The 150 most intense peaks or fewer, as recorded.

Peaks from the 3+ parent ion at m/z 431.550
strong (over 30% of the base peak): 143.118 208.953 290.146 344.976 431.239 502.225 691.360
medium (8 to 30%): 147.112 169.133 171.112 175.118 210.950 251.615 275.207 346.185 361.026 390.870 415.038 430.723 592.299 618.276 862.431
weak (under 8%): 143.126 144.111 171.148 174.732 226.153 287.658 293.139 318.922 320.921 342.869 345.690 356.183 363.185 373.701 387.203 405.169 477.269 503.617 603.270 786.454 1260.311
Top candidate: KPHQQATPDDR [almost certain]
PTMs: none
Intensity explained: 29%
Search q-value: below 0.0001
Organism: Homo sapiens
Measured neutral mass: 1291.628 Da
Matched peaks:
m/z 175.118: y1
m/z 290.146: y2
m/z 405.169: y3
m/z 502.225: y4
m/z 251.615: y4^2
m/z 603.270: y5
m/z 226.153: b2
m/z 345.690: b6^2
m/z 293.139: y5-18^2
m/z 346.185: b3-17
m/z 387.203: b7-18^2

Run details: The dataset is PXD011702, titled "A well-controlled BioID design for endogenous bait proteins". Organism: Homo sapiens. Conditions of this sample: strain: HCT116; material: cells; treatment: doxorubicin and biotin; dose: doxorubicin 1 µM; biotin 50 µM; time: 24 h; medium: McCoy's 5A with dialyzed FBS; extract: streptavidin enrichment of biotinylated proteins. Digestion: trypsin. The peptides were measured on Q Exactive. The peak lists were processed by MaxQuant, which moves fragments of known charge to their 1+ m/z.